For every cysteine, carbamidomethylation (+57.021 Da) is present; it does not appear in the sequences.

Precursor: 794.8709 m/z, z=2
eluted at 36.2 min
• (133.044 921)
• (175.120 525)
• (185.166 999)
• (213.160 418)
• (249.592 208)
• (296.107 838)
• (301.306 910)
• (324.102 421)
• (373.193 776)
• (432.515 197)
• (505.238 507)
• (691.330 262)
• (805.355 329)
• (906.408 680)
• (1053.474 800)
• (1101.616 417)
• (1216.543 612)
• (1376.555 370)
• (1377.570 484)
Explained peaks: 175.120 y1 +R; 505.238 y4 +SQD; 805.355 y6 +NW; 906.408 y7 +T; 1053.474 y8 +F; 1216.543 y9 +Y; 1376.555 y10 +C; 213.160 b2 +LV; 373.193 b3 +C; 185.166 a2; 296.107 int(CY-CO); 324.102 int(CY); 133.044 C(cam) immonium; 1377.570 y10 isotope
Proposed sequence: LVCYFTNWSQDR [very high, 99%]
Modifications: only the fixed ones
Calculated monoisotopic mass: 1587.7140 Da
Precursor error: +8.3 ppm
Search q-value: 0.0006
Order not shown by the fragments: L1-V2, N7-W8, S9-D11

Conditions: Derived from Homo sapiens. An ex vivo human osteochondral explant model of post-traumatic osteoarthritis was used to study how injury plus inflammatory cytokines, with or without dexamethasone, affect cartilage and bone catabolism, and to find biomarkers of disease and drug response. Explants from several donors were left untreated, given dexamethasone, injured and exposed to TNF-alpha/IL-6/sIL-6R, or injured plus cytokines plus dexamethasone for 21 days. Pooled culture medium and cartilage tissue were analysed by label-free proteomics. Recorded for this sample: material: explant culture medium; clinical group: normal (Collins grade 0-1); treatment: no treatment; time: pooled medium days 3-21; medium: low-glucose phenol red-free DMEM. Proteins were digested with trypsin. Measured on Q Exactive HF-X (HCD).